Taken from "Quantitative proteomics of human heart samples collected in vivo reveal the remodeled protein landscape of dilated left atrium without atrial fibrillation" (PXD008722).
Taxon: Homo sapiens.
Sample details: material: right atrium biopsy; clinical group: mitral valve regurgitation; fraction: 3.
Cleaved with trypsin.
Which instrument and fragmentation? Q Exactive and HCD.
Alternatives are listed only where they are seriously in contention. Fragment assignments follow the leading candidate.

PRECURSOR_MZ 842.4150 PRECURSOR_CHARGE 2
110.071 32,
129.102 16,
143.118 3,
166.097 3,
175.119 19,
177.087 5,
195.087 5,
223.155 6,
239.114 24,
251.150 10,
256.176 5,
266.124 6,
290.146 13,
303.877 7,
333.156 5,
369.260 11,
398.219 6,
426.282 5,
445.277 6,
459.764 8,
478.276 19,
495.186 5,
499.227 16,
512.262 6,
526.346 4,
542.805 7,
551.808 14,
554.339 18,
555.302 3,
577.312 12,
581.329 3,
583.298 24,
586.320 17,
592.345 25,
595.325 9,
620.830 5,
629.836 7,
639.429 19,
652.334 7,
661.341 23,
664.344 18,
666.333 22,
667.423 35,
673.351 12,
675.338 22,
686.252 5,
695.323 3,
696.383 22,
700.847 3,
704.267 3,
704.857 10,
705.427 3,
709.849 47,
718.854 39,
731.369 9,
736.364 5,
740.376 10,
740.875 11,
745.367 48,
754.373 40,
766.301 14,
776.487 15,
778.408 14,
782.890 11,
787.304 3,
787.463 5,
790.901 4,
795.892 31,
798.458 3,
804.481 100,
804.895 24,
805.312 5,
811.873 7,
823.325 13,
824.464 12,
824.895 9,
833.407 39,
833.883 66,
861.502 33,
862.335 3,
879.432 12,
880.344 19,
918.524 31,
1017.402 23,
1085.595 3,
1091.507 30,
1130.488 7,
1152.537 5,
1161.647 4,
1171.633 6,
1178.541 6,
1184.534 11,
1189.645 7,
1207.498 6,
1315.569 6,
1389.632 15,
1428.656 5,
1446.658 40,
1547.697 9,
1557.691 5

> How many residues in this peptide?
The peptide has 17 residues.

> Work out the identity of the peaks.
y2 +TG: 177.087
y5 +C[+57.0215]SA: 495.186
y8 +PSS: 766.301
y9 +G: 823.325
y10 +G: 880.344
y11 +H: 1017.402
y12 +L: 1130.488
y14 +GQ: 1315.569
y15 +L: 1428.656
b2 +RV: 256.176
b3 +L: 369.260
b4 +G: 426.282
b5 +Q: 554.339
b6 +L: 667.423
b7 +H: 804.481
b8 +G: 861.502
b9 +G: 918.524
b9^2: 459.764
b11^2 +PS: 551.808
b12 +S: 1189.645
b12^2: 595.325
b13^2 +C[+57.0215]: 675.338
b14^2 +S: 718.854
b15^2 +A: 754.373
b16^2 +T: 804.895
y9-H2O: 805.312
y10-H2O: 862.335
b7-NH3: 787.463
b11-H2O^2: 542.805
b12-H2O: 1171.633
b12-H2O^2: 586.320
b13-H2O^2: 666.333
b14-H2O^2: 709.849
b15-H2O^2: 745.367
b16-H2O^2: 795.892
a5: 526.346
a6: 639.429
a7: 776.487
a12: 1161.647
precursor-H2O^2: 833.407
internal HG: 195.087
internal LH-CO: 223.155
internal LH: 251.150
immonium H: 110.071

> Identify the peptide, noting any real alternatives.
RVLGQLHGGPSSC[+57.0215]SATG
Confidence: near certain

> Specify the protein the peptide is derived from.
Lysyl endopeptidase (Q7M135, Lysobacter enzymogenes), residues 204 to 220; number of other genes with the same peptide: 1.